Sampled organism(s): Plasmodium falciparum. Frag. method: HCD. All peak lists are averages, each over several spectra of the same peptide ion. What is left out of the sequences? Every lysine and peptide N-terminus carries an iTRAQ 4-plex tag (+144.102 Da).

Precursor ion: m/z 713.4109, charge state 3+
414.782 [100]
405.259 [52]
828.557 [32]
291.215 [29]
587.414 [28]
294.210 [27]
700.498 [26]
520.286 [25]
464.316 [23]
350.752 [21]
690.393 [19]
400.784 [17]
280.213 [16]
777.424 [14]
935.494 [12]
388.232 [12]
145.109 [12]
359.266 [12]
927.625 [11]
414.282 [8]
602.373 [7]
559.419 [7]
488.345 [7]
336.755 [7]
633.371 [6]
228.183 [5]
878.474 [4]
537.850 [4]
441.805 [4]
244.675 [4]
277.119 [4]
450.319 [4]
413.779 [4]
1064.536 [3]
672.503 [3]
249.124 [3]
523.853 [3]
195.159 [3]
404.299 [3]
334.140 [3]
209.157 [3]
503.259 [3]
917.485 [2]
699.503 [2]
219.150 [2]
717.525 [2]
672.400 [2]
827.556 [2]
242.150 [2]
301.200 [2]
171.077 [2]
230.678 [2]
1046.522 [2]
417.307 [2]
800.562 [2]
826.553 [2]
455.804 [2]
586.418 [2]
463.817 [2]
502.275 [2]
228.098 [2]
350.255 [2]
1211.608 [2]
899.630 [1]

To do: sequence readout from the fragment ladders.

Neutral precursor mass: 2137.211 Da, from m/z 713.4109 at charge 3+.

In the y series, reading runs from the C-terminus and begins at water plus a proton (19.018):
y1 291.215: +272.197 = K(+144.10)
y2 405.259: +114.044 = N
y3 520.286: +115.027 = D
y4 633.371: +113.085 = L/I
y5 690.393: +57.022 = G
y6 777.424: +87.031 = S
y7 878.474: +101.050 = T
y8 935.494: +57.020 = G
y9 1064.536: +129.042 = E
y10 1211.608: +147.072 = F
Interval from the last y ion to the full peptide (MH+): 926.61 = a gap that this step does not resolve

b series (read from the N-terminus; start 1.007, a proton):
b1 417.307: +416.300 = K(+144.10) with the terminal +144.10
b2 488.345: +71.038 = A
b3 587.414: +99.069 = V
b4 700.498: +113.084 = L/I
b5 828.557: +128.059 = Q
b6 927.625: +99.068 = V

The peptide matched here is KAVIQVFEGTSGIDNK; its mass is calculated as 2137.211 Da. The ladders do not distinguish L from I.

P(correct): 0.99
Ion assignments: 414.782 b5(2+), 405.259 y2, 828.557 b5, 291.215 y1, 587.414 b3, 294.210 b3(2+), 700.498 b4, 520.286 y3, 464.316 b6(2+), 350.752 b4(2+), 690.393 y5, 777.424 y6, 935.494 y8, 388.232 y2-17, 145.109 whole tag, 927.625 b6, 602.373 b8(2+), 559.419 a3, 488.345 b2, 633.371 y4, 878.474 y7, 537.850 b7(2+), 244.675 b2(2+), 277.119 internal-FE, 1064.536 y9, 672.503 a4, 249.124 internal-FE-28, 334.140 internal-FEG, 209.157 b1(2+), 503.259 y3-17, 917.485 y8-18, 242.150 internal-IQ, 1046.522 y9-18, 417.307 b1, 800.562 a5, 455.804 b6-17(2+), 502.275 y3-18, 1211.608 y10, 899.630 a6